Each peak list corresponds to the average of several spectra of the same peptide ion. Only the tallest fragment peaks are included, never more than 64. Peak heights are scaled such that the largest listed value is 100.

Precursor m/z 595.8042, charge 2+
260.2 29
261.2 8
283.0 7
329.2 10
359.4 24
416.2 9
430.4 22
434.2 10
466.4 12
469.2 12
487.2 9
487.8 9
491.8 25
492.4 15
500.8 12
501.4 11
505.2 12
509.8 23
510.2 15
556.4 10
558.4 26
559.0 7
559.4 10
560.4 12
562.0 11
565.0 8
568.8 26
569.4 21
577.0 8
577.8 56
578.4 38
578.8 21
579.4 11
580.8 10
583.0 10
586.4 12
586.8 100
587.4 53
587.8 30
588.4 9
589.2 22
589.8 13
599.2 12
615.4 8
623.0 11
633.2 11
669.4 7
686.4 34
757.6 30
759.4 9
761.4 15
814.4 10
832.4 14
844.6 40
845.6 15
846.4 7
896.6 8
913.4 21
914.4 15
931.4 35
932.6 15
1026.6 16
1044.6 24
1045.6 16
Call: GDSSSAQQAVLK 99%
PTMs: none | Matched intensity: 49% | Cleavages seen: 8 of 11 | Residues the ladder does not order: G1-S3, V10-L11
Peak annotations: {"parent-H2O^2": 586.8, "y8": 844.6, "b10 or y9": 931.4, "y6": 686.4, "y7": 757.6, "b3 or y2": 260.2, "y5": 558.4, "b11": 1044.6, "y3": 359.4, "y4": 430.4, "b10-H2O": 913.4, "b11 13C": 1045.6, "b11-H2O": 1026.6, "y8 13C": 845.6, "b10-H2O 13C": 914.4, "b8": 761.4, "b9": 832.4, "b6": 505.2, "y9^2": 466.4, "b7": 633.2, "b9-H2O": 814.4, "b4-H2O": 329.2, "b5": 434.2, "b6-H2O": 487.2, "b5-H2O": 416.2, "b7-H2O": 615.4, "y6-NH3": 669.4}

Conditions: Sample source (organism): Danio rerio. The spectra were recorded with CID fragmentation. Fragments were measured at unit resolution, so match them within 0.5 m/z.